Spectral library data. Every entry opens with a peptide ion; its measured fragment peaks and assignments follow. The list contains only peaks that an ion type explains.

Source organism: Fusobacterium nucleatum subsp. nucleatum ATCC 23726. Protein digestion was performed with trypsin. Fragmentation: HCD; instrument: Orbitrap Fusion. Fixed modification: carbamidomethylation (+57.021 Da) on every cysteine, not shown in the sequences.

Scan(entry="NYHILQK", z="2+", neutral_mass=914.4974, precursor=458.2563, Mz=np.array([101.071, 110.071, 129.102, 130.086, 136.076, 147.113, 250.119, 257.161, 258.145, 275.172, 371.230, 388.256, 397.163, 415.173]), height=np.array([153, 504, 999, 405, 138, 459, 93, 132, 308, 89, 57, 67, 65, 127]), assignment=["Imm-Q", "Imm-H", "y1-H2O", "y1-NH3", "Imm-Y", "y1", "a2", "y2-H2O", "y2-NH3", "y2", "y3-NH3", "y3", "b3-H2O", "b3"])
Conf.: 95%

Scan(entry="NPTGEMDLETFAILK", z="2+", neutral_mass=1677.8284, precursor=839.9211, Mz=np.array([147.113, 184.108, 195.077, 212.103, 260.197, 296.125, 373.282, 444.319, 591.389, 692.437, 821.479, 934.564, 1049.592, 1180.631, 1366.698]), height=np.array([851, 410, 902, 999, 885, 560, 431, 437, 355, 670, 469, 441, 578, 436, 427]), assignment=["y1", "a2", "b2-NH3", "b2", "y2", "b3-NH3", "y3", "y4", "y5", "y6", "y7", "y8", "y9", "y10", "y12"])
Conf.: 99%

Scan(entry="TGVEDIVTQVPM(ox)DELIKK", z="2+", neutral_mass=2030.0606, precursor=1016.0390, Mz=np.array([159.076, 201.123, 217.082, 229.118, 240.134, 245.077, 245.095, 258.145, 275.208, 286.140, 329.182, 344.146, 358.162, 360.123, 369.178, 387.188, 388.292, 401.168, 484.205, 489.166, 501.378, 502.215, 587.305, 597.289, 602.251, 615.300, 630.421, 696.356, 714.370, 715.336, 925.539, 943.480, 989.537, 1024.608, 1088.605, 1253.715, 1317.713, 1352.786, 1416.783]), height=np.array([150, 195, 128, 206, 109, 234, 106, 405, 243, 113, 119, 164, 201, 175, 175, 295, 115, 135, 459, 271, 167, 815, 281, 204, 298, 379, 211, 111, 165, 215, 999, 122, 831, 213, 223, 461, 378, 282, 223]), assignment=["b2", "internal-VT", "internal-ED-CO", "internal-VE", "b3-H2O", "internal-ED", "internal-PM(ox)", "b3", "y2", "internal-GVE", "internal-VTQ", "internal-VED", "internal-EDI", "internal-PM(ox)D", "b4-H2O", "b4", "y3", "internal-GVED", "b5-H2O", "internal-PM(ox)DE", "y4", "b5", "a6", "b6-H2O", "internal-PM(ox)DEL", "b6", "y5", "b7-H2O", "b7", "internal-PM(ox)DELI", "y8-CH4SO", "b9", "y8", "y9-CH4SO", "y9", "y11-CH4SO", "y11", "y12-CH4SO", "y12"])
Conf.: 99%

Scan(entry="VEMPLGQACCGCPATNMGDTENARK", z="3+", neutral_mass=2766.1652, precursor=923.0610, Mz=np.array([169.097, 183.150, 201.124, 211.144, 216.098, 229.119, 252.135, 268.166, 270.145, 342.185, 378.091, 396.225, 467.263, 488.296, 617.338, 618.787, 627.295, 702.833, 718.386, 833.415, 890.435, 971.392, 1006.909, 1021.475, 1118.490, 1135.519, 1204.515, 1236.566, 1307.605, 1387.633, 1404.656, 1621.707]), height=np.array([96, 248, 750, 130, 93, 999, 83, 99, 126, 89, 123, 215, 128, 184, 96, 77, 98, 145, 504, 124, 599, 88, 98, 340, 85, 336, 213, 377, 124, 162, 664, 95]), assignment=["internal-PA", "internal-PL-CO", "a2", "internal-PL", "internal-TN", "b2", "internal-PAT-H2O", "internal-PLG", "internal-PAT", "internal-MPL", "internal-CCG", "internal-PLGQ", "internal-PLGQA", "y4", "y5", "y11++", "internal-PLGQAC", "y13++", "y6", "y7", "y8", "y17++", "y18++", "y9", "y10-NH3", "y10", "y22++", "y11", "y12", "y13-NH3", "y13", "y15"])
Conf.: 99%

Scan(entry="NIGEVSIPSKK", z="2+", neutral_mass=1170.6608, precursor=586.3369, Mz=np.array([129.102, 130.086, 147.113, 173.129, 183.113, 185.092, 187.072, 200.140, 201.124, 211.108, 216.135, 228.135, 229.119, 275.208, 285.157, 286.141, 313.188, 362.241, 373.173, 397.173, 414.199, 441.283, 459.294, 572.379, 659.411, 758.479, 944.542]), height=np.array([286, 55, 149, 55, 177, 50, 45, 999, 92, 41, 63, 238, 49, 60, 52, 47, 256, 46, 53, 43, 43, 74, 752, 50, 118, 97, 321]), assignment=["y1-H2O", "y1-NH3", "y1", "internal-SI-CO", "internal-SI-H2O", "internal-PS", "internal-GE", "a2", "internal-SI", "b2-NH3", "internal-SK", "b2", "internal-EV", "y2", "b3", "internal-GEV", "internal-PSK", "y3", "internal-GEVS", "b4-NH3", "b4", "y4-H2O", "y4", "y5", "y6", "y7", "y9"])
Conf.: 99%